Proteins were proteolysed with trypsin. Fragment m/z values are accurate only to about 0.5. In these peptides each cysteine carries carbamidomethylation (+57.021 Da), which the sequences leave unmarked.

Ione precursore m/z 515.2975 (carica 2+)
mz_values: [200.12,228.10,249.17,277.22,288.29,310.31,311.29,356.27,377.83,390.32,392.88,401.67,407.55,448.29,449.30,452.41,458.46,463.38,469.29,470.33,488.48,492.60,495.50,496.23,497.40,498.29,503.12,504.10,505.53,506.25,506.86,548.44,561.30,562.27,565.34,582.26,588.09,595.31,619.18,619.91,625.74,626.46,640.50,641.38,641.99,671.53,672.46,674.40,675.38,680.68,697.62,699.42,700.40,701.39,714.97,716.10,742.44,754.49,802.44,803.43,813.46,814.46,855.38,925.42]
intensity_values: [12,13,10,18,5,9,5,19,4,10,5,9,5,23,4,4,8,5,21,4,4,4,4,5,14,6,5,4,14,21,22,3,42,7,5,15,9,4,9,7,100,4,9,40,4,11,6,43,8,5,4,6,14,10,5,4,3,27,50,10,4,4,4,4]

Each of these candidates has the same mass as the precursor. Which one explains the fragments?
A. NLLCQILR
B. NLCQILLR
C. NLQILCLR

The answer is C. b and y ions matched in the spectrum: 7 for A, 8 for B and 13 for C.

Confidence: firm, 99%
Peak labels: y2 = 288.29, y3 = 448.29, y4 = 561.30, y5 = 674.40, y6 = 802.44, y6^2+ = 401.67, b2 = 228.10, b3 = 356.27, b4 = 469.29, b5 = 582.26, b6 = 742.44, b7 = 855.38, b5-NH3 = 565.34, a2 = 200.12, prec-H2O^2+ = 506.25, y3 isotope = 449.30, b4 isotope = 470.33, y4 isotope = 562.27, y5 isotope = 675.38, y6 isotope = 803.43